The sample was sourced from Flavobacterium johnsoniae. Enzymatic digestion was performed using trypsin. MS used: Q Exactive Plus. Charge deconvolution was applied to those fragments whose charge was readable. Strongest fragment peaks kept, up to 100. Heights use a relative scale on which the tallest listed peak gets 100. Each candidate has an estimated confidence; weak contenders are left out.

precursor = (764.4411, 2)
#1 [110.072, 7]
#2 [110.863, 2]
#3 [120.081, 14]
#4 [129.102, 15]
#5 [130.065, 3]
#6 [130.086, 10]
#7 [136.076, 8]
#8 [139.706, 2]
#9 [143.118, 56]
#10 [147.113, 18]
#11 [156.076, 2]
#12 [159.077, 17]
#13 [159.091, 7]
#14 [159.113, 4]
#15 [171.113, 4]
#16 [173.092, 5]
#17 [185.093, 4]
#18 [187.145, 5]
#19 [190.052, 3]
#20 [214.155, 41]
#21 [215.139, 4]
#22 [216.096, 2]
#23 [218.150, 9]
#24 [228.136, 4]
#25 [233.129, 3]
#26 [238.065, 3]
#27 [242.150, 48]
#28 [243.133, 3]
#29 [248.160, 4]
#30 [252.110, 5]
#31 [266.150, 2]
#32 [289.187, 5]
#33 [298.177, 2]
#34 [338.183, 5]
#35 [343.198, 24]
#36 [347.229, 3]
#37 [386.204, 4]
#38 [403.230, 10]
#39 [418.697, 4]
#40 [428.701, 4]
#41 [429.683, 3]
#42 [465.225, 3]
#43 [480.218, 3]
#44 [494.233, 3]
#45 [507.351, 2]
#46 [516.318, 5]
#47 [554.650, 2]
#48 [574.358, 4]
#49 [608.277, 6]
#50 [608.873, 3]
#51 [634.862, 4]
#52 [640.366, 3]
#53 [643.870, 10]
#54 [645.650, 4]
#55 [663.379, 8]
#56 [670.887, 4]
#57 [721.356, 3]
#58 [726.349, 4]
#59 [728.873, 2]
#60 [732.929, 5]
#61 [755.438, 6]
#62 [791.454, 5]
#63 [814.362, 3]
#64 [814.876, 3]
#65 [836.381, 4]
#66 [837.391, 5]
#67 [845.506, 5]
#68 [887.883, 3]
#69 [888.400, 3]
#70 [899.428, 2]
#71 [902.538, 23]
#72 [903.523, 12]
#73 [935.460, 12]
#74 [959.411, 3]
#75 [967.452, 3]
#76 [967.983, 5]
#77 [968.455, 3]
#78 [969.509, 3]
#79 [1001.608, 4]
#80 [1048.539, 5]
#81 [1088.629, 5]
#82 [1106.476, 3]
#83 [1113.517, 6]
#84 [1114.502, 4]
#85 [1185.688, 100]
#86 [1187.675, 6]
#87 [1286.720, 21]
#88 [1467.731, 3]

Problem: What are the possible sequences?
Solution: [Carbamidomethyl]-LATPSVGGTINIVTK
Match probability: 90%

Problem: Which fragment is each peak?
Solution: 147.113 y1 | 248.160 y2 | 347.229 y3 | 574.358 y5 | 845.506 y8 | 902.538 y9 | 1001.608 y10 | 1088.629 y11 | 1185.688 y12 | 1286.720 y13 | 643.870 y13++ | 171.113 b1 | 242.150 b2 | 343.198 b3 | 129.102 y1-H2O | 130.086 y1-NH3 | 634.862 y13-H2O++ | 143.118 a1 | 214.155 a2 | 755.438 parent-H2O++ | 159.077 internal GT | 173.092 internal AT | 185.093 internal PS | 187.145 internal TI-CO | 215.139 internal TI | 216.096 internal GGT | 228.136 internal IN | 386.204 internal GTIN

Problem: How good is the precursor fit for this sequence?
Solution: Calculated m/z 764.4407 implies an error of +0.5 ppm.

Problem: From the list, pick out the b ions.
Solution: b1, b2 and b3.

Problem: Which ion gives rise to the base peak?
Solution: m/z 1185.688 = y12; the last 12 residues (PSVGGTINIVTK), charge 1+.

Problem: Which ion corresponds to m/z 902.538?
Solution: m/z 902.538 is assigned as y9, that is, the last 9 residues (GGTINIVTK), charge 1+.